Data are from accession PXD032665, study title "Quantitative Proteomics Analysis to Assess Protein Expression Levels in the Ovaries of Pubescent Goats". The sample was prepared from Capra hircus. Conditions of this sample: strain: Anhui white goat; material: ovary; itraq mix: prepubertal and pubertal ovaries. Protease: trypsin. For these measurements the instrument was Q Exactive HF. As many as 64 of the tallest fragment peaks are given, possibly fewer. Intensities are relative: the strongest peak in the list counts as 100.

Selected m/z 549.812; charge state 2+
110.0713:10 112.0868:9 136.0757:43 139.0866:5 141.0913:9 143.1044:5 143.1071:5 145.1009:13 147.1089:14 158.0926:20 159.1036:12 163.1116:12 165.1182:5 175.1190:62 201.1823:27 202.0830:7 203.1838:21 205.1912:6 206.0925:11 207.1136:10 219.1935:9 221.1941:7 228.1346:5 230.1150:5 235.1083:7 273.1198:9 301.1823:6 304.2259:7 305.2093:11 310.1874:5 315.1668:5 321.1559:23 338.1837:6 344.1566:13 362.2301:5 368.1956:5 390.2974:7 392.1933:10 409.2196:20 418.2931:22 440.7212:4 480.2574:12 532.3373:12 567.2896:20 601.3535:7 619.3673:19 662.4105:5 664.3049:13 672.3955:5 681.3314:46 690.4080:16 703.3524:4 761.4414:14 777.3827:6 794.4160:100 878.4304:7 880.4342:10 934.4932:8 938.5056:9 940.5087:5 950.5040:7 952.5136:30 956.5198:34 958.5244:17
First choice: [iTRAQ8plex]-INSAAYR (confident, 99%)
Theoretical neutral mass: 1097.6136 Da; Share of listed intensity explained: 49%; Cleavages seen: 6 of 6; Observed mass: 1097.609 Da; Order taken from the database: none
Interpreted peaks:
112.09	R-NH3 immonium
136.08	Y immonium
158.09	y1-NH3
175.12	y1
202.08	int NS
207.11	int AY-CO
230.12	int SAA
235.11	int AY
273.12	int NSA
321.16	y2-NH3
338.18	y2
344.16	int NSAA
390.30	a1
392.19	y3-NH3
409.22	y3
418.29	b1
480.26	y4
532.34	b2
567.29	y5
601.35	b3-H2O
619.37	b3
662.41	a4
664.30	y6-NH3
672.40	b4-H2O
681.33	y6
690.41	b4
761.44	b5